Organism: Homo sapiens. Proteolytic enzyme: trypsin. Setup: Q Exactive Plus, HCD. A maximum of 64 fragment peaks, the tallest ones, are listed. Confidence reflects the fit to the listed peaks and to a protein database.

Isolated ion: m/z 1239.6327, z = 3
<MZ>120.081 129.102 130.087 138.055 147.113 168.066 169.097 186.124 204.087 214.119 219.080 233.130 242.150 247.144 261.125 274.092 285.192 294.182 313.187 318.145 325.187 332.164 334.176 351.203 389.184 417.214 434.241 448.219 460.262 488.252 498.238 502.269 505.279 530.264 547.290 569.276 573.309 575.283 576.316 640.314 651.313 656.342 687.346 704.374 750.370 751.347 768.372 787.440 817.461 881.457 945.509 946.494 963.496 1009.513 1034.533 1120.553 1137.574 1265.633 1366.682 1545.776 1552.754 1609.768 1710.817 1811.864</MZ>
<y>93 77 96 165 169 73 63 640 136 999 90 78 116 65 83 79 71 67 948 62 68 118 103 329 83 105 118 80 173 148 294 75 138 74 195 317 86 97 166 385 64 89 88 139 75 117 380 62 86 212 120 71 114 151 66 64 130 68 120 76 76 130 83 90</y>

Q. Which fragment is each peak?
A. y1 +K (147.113); y2 +F (294.182); y3 +G (351.203); y4 +M[Oxidation] (498.238); y5 +A (569.276); y6 +A (640.314); y7 +Q (768.372); y8 +I (881.457); y9 +Q (1009.513); y10 +Q (1137.574); y11 +Q (1265.633); y12 +T (1366.682); y14 +GE (1552.754); y15 +G (1609.768); y16 +T (1710.817); y17 +T (1811.864); b2 +NV (214.119); b3 +V (313.187); b5 +FS (547.290); b9 (963.496); b10 +A (1034.533); y1-H2O (129.102); y1-NH3 (130.087); y3-NH3 (334.176); y4-CH4SO (434.241); y5-CH4SO (505.279); y6-CH4SO (576.316); y7-CH4SO (704.374); y7-NH3 (751.347); y8-CH4SO (817.461); y10-NH3 (1120.553); y15-CH4SO (1545.776); b5-NH3 (530.264); a2 (186.124); a3 (285.192); int AM[Oxidation] (219.080); int PY-CO (233.130); int LQ (242.150); int VF (247.144); int PY (261.125); int PYG (318.145); int FSP (332.164); int M[Oxidation]LQ (389.184); int PYGV (417.214); int PYGVA (488.252); int M[Oxidation]LQL (502.269); int PYGVAS (575.283); imm(F) (120.081)

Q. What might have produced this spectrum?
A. NVVFSPYGVASVLAM[Oxidation]LQLTTGGETQQQIQAAM[Oxidation]GFK (0.99)

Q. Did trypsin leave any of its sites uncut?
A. No, none.